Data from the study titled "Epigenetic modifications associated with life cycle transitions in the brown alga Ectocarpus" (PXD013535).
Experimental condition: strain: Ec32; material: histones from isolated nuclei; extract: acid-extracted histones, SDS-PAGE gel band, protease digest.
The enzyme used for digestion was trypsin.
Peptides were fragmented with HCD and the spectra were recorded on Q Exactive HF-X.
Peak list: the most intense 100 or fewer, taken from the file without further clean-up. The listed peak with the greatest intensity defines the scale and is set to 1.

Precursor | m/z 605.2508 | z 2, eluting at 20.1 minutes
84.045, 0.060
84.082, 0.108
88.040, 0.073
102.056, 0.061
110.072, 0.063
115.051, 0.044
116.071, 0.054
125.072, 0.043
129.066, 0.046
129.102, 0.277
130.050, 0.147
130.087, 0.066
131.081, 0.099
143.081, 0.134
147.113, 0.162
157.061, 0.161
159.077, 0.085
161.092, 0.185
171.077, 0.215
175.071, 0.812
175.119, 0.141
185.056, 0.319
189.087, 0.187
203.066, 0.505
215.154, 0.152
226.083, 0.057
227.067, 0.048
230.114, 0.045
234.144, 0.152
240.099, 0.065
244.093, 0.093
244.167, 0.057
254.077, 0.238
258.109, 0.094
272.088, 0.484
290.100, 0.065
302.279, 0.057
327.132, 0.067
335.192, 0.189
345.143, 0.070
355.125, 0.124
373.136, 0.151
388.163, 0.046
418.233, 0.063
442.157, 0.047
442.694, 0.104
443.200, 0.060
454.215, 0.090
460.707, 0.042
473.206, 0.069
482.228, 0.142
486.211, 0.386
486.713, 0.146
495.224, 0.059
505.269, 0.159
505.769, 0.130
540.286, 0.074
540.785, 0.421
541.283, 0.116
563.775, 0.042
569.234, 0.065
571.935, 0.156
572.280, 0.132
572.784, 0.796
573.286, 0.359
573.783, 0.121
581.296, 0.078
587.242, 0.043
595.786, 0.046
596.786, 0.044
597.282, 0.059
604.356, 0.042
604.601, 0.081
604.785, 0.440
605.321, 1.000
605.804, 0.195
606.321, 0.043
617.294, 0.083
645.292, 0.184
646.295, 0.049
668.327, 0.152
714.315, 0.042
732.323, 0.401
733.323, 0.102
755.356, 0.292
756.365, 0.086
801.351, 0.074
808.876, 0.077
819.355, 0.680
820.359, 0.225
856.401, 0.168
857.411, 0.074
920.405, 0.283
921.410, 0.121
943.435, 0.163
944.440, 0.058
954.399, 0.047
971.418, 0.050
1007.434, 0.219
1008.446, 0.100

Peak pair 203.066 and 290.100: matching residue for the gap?
The match is serine (S): gap 87.034, residue mass 87.032.

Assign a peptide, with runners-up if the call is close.
DSSTSSYM(+15.99)TSK
Confidence in the match: confident
Next best: none

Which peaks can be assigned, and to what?
84.082 immonium K-NH3, 88.040 a_1+, 129.102 y_1-H2O+, 130.087 y_1-NH3+, 147.113 y_1+, 175.071 a_2+, 185.056 b_2-H2O+, 203.066 b_2+, 234.144 y_2+, 272.088 b_3-H2O+, 290.100 b_3+, 335.192 y_3+, 373.136 b_4-H2O+, 460.707 y_8++, 482.228 y_4+, 581.296 y_5-CH4SO+, 645.292 y_5+, 646.295 y_5+ 13C, 668.327 y_6-CH4SO+, 714.315 y_6-H2O+, 732.323 y_6+, 733.323 y_6+ 13C, 755.356 y_7-CH4SO+, 756.365 y_7-CH4SO+ 13C, 801.351 y_7-H2O+, 819.355 y_7+, 820.359 y_7+ 13C, 856.401 y_8-CH4SO+, 857.411 y_8-CH4SO+ 13C, 920.405 y_8+, 921.410 y_8+ 13C, 943.435 y_9-CH4SO+, 944.440 y_9-CH4SO+ 13C, 1007.434 y_9+

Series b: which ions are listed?
b2 and b3.

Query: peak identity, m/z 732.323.
m/z 732.323 is y_6+: the last 6 residues (SYMTSK), charge 1+.